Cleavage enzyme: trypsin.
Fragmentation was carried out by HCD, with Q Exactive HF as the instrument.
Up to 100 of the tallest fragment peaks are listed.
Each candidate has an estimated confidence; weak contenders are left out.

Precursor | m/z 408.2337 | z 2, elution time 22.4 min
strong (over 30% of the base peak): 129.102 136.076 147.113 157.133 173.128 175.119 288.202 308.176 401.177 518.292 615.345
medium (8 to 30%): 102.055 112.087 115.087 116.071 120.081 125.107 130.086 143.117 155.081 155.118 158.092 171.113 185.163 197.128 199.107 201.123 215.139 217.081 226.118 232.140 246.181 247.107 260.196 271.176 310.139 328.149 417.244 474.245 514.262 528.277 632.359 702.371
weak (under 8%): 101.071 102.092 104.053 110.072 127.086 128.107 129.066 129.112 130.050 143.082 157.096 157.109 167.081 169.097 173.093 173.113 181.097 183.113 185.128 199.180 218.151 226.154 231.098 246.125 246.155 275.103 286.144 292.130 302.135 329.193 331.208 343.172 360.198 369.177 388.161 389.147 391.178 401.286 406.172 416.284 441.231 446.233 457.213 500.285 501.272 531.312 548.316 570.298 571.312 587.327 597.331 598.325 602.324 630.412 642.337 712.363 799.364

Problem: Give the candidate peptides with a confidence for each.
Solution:
1) LSPTELR | 99%

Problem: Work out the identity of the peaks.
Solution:
m/z 518.292: y4
m/z 615.345: y5
m/z 175.119: y1
m/z 288.202: y2
m/z 173.128: a2
m/z 308.176: y5++
m/z 201.123: b2
m/z 158.092: y1-NH3
m/z 417.244: y3
m/z 702.371: y6
m/z 171.113: int PT-CO
m/z 102.055: imm E
m/z 199.107: int PT
m/z 271.176: y2-NH3
m/z 112.087: imm R-NH3
m/z 328.149: int PTE
m/z 310.139: int PTE-H2O
m/z 500.285: y4-H2O
m/z 231.098: int TE
m/z 181.097: int PT-H2O
m/z 597.331: y5-H2O
m/z 441.231: int PTEL
m/z 129.112: imm R
m/z 183.113: b2-H2O
m/z 157.109: y1-H2O

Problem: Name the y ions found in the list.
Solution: y1, y2, y3, y4, y5 and y6.

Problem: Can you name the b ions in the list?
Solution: b2.